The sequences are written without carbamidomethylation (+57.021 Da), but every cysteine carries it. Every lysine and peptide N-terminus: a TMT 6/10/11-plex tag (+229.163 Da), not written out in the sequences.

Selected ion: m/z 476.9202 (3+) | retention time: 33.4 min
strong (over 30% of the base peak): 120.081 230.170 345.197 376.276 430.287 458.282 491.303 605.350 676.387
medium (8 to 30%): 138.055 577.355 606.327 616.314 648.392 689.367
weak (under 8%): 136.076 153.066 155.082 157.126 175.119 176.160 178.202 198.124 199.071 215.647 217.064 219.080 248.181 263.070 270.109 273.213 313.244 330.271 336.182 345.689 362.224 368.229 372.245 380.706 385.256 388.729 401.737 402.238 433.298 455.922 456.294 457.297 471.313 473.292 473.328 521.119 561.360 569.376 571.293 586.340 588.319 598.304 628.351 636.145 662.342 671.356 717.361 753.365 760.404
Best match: DIFAM[Oxidation]DDK (confidence 0.99)
Mods: oxidation on M5
Theoretical neutral mass: 1427.7372 Da
Bond coverage: 7 of 7
Protein: Succinate--CoA ligase [GDP-forming] subunit beta, mitochondrial (Suclg2, Q9Z2I8)
Taxon: Mus musculus
Neutral mass: 1427.739 Da
Order not shown by the fragments: none
Peak identities: 120.081 = F immonium, 219.080 = internal-AM[Oxidation], 230.170 = whole tag, 263.070 = internal-M[Oxidation]D, 345.197 = b1, 376.276 = y1, 430.287 = a2, 458.282 = b2, 473.292 = y2-H2O, 491.303 = y2, 577.355 = a3, 588.319 = y3-H2O, 605.350 = b3, 606.327 = y3, 648.392 = a4, 676.387 = b4, 689.367 = y4-CH4SO, 753.365 = y4, 760.404 = y5-CH4SO

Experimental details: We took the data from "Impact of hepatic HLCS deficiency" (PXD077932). Sample from Mus musculus. Conditions of this sample: run type: fraction series; material: liver; genotype: Hlcs floxed; time: 24 h fasted; tmt mix: eGFP-injected control and iCre-injected Hlcs liver knockout; fraction: 1. The digesting enzyme was trypsin. The spectra come from Orbitrap Fusion Lumos, and fragmentation was by HCD.